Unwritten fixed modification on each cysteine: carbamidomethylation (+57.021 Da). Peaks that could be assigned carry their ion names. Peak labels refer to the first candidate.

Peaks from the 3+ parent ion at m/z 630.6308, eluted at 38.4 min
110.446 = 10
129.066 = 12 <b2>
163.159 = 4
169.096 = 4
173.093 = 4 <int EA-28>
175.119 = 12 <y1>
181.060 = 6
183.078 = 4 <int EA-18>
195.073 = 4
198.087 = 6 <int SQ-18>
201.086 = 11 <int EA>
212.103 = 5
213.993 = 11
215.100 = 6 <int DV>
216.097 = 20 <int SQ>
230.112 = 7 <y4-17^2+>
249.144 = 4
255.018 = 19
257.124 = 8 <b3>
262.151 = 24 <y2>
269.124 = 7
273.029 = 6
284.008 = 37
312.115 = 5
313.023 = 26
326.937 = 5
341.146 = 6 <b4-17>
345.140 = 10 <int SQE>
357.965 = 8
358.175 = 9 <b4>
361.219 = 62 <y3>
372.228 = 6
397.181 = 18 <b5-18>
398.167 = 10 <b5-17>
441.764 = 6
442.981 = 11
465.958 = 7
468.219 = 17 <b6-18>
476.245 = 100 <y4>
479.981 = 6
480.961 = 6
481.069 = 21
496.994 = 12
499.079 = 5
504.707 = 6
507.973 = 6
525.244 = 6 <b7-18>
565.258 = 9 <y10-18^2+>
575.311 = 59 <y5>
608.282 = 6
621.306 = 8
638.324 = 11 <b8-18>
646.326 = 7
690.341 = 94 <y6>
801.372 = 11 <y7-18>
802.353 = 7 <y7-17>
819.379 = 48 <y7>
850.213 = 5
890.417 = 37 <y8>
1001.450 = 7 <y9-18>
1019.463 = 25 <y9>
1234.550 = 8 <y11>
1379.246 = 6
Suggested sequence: GAQTGAGLSQEAEDVDVSR
P(correct): 0.99
Modified residues: none
Calculated mass: 1888.8763 Da
Precursor error: -3.0 ppm
Matched intensity: 70%
Backbone bonds with an ion: 13 of 18
Source protein: Myeloma-overexpressed gene protein (MYEOV, Q96EZ4)
Position in protein: 114-132
Precursor neutral mass: 1888.871 Da

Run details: The biological source of the sample is Homo sapiens. Proteins were proteolysed with trypsin. For these spectra the fragmentation method was HCD.